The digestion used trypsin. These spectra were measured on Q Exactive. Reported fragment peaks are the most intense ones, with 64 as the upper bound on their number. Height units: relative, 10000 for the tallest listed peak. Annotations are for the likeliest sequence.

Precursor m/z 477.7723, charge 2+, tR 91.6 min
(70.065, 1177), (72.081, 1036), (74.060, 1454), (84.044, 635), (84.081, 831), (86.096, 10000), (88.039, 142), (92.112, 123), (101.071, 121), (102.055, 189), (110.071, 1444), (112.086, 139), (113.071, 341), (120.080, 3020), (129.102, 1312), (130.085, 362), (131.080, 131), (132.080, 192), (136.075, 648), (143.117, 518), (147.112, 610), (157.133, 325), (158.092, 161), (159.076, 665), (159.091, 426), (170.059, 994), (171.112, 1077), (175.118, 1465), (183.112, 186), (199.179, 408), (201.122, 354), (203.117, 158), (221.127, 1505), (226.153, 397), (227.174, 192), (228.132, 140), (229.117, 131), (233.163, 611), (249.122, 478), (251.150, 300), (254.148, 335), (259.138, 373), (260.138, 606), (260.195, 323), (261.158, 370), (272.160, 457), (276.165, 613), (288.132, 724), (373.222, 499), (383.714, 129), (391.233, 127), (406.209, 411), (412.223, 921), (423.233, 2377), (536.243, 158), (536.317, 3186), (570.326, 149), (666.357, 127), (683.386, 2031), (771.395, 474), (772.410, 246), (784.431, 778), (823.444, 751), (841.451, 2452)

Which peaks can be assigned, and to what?
y1 +R	175.118
y2 +T	276.165
y3 +F	423.233
y4 +L	536.317
y5 +F	683.386
y6 +T	784.431
y7 +G	841.451
b2 +LG	171.112
b3 +T	272.160
y1-17	158.092
y2-17	259.138
y3-17	406.209
y5-17	666.357
y6-18(2+)	383.714
y7-18	823.444
y7-18(2+)	412.223
b3-18	254.148
a2	143.117
int GT-28	131.080
int GT	159.076
int TF-28	221.127
int FL-28	233.163
int TF	249.122
int FL	261.158
T immonium	74.060
L/I immonium	86.096
R-17 immonium	112.086
F immonium	120.080

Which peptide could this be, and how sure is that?
LGTFLFTR - 0.99